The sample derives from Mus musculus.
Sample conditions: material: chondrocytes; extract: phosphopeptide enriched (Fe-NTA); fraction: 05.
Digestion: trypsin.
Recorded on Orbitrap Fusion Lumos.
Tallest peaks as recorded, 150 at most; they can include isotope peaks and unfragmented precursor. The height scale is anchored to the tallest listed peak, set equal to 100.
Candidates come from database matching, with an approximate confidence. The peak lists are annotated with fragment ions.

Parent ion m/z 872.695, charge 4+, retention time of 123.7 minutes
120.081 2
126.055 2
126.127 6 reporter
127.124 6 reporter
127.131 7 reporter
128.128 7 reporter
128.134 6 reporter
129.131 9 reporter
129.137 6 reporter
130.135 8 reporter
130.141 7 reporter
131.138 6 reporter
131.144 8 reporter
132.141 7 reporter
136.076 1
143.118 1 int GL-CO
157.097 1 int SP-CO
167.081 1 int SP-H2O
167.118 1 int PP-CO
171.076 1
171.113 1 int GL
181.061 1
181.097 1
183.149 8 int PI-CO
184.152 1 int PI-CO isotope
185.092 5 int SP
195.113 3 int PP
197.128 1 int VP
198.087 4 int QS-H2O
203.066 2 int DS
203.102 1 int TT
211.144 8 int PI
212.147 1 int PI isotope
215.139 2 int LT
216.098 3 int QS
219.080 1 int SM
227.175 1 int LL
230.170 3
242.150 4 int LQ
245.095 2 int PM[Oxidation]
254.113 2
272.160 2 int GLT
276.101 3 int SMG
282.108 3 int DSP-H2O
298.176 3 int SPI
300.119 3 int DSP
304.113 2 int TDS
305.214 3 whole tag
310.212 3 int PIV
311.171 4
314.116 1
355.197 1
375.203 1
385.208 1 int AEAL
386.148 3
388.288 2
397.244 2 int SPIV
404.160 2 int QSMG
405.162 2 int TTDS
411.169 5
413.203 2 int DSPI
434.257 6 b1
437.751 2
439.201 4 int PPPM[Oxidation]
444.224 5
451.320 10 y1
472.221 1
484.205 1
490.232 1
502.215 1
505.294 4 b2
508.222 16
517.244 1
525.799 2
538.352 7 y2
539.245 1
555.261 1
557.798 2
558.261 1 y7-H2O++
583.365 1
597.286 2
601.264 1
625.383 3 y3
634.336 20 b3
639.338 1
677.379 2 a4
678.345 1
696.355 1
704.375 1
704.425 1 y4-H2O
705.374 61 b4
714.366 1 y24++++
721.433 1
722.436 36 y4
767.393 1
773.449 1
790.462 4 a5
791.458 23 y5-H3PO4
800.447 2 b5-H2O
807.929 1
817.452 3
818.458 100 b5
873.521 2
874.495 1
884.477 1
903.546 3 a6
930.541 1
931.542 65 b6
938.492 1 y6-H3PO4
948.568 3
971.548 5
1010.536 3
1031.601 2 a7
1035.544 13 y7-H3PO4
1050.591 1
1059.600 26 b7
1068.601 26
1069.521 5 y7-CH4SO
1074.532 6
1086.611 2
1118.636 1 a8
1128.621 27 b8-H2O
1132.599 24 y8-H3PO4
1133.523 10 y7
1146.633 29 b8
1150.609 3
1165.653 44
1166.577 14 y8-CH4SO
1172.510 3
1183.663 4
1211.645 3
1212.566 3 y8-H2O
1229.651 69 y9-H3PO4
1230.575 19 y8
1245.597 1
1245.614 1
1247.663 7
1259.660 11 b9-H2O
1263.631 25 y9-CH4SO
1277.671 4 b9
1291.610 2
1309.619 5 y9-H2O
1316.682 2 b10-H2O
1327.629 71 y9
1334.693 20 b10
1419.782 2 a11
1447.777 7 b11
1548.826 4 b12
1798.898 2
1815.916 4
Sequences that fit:
  [TMTpro]-EAEALLQSMGLTTDSPIVPPPM[Oxidation]S[Phospho]PSSK[TMTpro]	99%
Chemical formula: C136[13C]14H250N31[15N]4O52PS2
Calculated mass: 3486.7524 Da
Matched intensity: 82%
Bond coverage: 19 of 26
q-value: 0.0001
Protein's organism: Mus musculus
Neutral mass: 3486.751 Da
Order taken from the database: T13-V18, P21-S23